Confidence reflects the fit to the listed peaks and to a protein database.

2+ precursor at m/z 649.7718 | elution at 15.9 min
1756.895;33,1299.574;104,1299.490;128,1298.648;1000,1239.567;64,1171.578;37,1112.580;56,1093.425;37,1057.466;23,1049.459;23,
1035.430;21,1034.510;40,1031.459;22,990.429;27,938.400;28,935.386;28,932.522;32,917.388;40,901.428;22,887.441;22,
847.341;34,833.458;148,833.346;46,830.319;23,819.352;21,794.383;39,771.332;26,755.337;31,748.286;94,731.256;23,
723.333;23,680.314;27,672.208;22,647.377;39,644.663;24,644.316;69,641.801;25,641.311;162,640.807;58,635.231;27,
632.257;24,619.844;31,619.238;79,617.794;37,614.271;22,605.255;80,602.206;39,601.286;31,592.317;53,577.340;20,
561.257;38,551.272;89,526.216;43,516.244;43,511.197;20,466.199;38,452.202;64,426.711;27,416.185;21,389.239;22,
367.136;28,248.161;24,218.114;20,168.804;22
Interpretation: AC[Carbamidomethyl]NAAMEVSTGST
Reliability: likely, 80%
Could also be: something else (unlikely, 20%)
Measured neutral mass: 1297.529 Da
Annotated peaks: 452.202 [y5], 551.272 [y6], 602.206 [b6-NH3], 619.238 [b6], 680.314 [y7], 731.256 [b7-NH3], 748.286 [b7], 830.319 [b8-NH3], 1035.430 [b10], 1049.459 [y11-H2O]

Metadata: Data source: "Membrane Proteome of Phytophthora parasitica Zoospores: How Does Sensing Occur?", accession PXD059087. Source organism: Phytophthora nicotianae. The sample: material: zoospore flagella membrane fraction; time: zoospore stage; medium: V8 liquid medium, then 2% water agar for 7 days, zoospores released in water; extract: membrane-enriched (Mem-PER), SDS-PAGE gel band in-gel tryptic digest. Enzyme used for proteolysis: trypsin. The experiment used timsTOF Pro as its mass spectrometer.